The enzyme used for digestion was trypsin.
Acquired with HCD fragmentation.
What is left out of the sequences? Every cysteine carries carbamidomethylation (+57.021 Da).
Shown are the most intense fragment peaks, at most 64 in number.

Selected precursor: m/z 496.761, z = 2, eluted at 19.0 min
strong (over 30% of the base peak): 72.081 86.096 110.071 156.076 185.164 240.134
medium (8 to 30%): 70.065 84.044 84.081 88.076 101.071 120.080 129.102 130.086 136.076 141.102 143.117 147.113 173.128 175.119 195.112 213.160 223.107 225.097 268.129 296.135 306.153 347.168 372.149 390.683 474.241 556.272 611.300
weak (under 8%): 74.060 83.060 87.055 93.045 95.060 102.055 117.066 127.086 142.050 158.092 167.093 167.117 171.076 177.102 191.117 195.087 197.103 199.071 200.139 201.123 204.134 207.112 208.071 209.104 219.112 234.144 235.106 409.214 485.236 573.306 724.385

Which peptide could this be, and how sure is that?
{"VISHAISEH": "99%"}

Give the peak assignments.
ion	m/z
y1	156.076
y3	372.149
y4	485.236
y5	556.272
y6++	347.168
y7++	390.683
b2	213.160
a2	185.164
IS-CO internal	173.128
SH-CO internal	197.103
IS internal	201.123
HA internal	209.104
SH internal	225.097
SHA internal	296.135
imm. V	72.081
imm. E-H2O	84.044
imm. L/I	86.096
imm. E	102.055
imm. H	110.071

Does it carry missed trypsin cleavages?
None were missed.